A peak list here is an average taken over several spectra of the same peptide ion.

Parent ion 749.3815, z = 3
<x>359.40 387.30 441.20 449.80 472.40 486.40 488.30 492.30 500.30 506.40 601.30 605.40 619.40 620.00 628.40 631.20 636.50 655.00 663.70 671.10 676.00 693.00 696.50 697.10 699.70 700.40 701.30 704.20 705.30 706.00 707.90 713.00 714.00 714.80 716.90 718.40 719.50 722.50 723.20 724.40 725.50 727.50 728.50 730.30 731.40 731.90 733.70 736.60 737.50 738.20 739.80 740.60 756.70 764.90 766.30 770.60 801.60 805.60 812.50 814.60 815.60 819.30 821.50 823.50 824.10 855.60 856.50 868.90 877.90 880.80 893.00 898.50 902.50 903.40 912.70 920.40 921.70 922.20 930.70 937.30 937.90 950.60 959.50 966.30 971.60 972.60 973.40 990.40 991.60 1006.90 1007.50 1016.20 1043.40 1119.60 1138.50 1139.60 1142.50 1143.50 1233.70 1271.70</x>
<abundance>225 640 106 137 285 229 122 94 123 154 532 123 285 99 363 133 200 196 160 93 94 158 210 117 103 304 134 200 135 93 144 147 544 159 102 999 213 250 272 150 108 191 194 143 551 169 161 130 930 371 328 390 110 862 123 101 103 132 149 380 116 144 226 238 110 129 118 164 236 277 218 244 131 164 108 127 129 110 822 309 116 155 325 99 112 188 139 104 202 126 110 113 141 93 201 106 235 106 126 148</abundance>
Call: NTLYLITTAQNDPTVDVPDR [99%]
Modifications: none
Elemental formula: C97H156N26O35
Calculated mass: 2245.1226 Da
Matched intensity: 35%
Backbone bonds with an ion: 13 of 19
Order not fixed by the main ion series: N1-T2, T7-A9, P13-T14, P18-R20
Labelled peaks:
- 387.30: y3
- 486.40: y4
- 492.30: b4
- 601.30: y5
- 605.40: b5
- 628.40: y11++
- 700.40: y6
- 701.30: y6 isotope
- 718.40: b6
- 719.50: b6 isotope
- 764.90: y14++
- 814.60: b15-H2O++
- 821.50: y15++
- 823.50: b15++
- 877.90: y16++
- 898.50: y8
- 902.50: b8-H2O
- 930.70: b17++
- 959.50: y17++
- 991.60: b9
- 1016.20: y18++
- 1119.60: b10
- 1233.70: b11

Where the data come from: The specimen is from Schizosaccharomyces pombe. How were the ions fragmented? By CID. Fragments were measured at unit resolution, so match them within 0.5 m/z.